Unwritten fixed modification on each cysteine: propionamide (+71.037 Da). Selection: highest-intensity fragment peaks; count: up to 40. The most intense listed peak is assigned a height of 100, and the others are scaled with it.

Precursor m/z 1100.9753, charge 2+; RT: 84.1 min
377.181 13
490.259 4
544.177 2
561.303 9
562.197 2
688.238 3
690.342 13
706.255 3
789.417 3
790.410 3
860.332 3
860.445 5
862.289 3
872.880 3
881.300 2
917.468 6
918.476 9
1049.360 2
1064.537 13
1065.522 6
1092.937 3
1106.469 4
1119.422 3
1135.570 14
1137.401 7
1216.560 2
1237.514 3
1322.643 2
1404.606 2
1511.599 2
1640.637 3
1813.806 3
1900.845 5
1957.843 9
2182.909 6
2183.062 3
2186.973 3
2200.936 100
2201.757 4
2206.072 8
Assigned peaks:
m/z 377.18: y3
m/z 490.26: y4
m/z 544.18: b5-H2O
m/z 561.30: y5
m/z 562.20: b5
m/z 688.24: b7-H2O
m/z 690.34: y6
m/z 706.26: b7
m/z 789.42: y7
m/z 860.45: y8
m/z 862.29: b8-H2O
m/z 917.47: y9
m/z 1049.36: b9-NH3
m/z 1064.54: y10
m/z 1135.57: y11
m/z 1137.40: b10
m/z 1511.60: b14
m/z 1640.64: b15
m/z 1813.81: y16
m/z 1900.85: y17
m/z 1957.84: y18
m/z 2200.94: precursor
Best match: DQGSCGSCWAFGAVEAISDR, 0.99
Error: +2.1 ppm
Share of listed intensity explained: 76%
Backbone bonds with an ion: 14 of 19
Observed mass: 2199.936 Da
Order not shown by the fragments: D1-Q2, G6-S7, C8-W9, S18-R20

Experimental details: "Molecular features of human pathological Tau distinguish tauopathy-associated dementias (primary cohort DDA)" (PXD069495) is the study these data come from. Taxon: Homo sapiens. Conditions of this sample: material: cerebral cortex; clinical group: Alzheimer disease; extract: sarkosyl-insoluble fraction. Digestion of the proteins employed trypsin. Mass spectrometer: timsTOF Pro.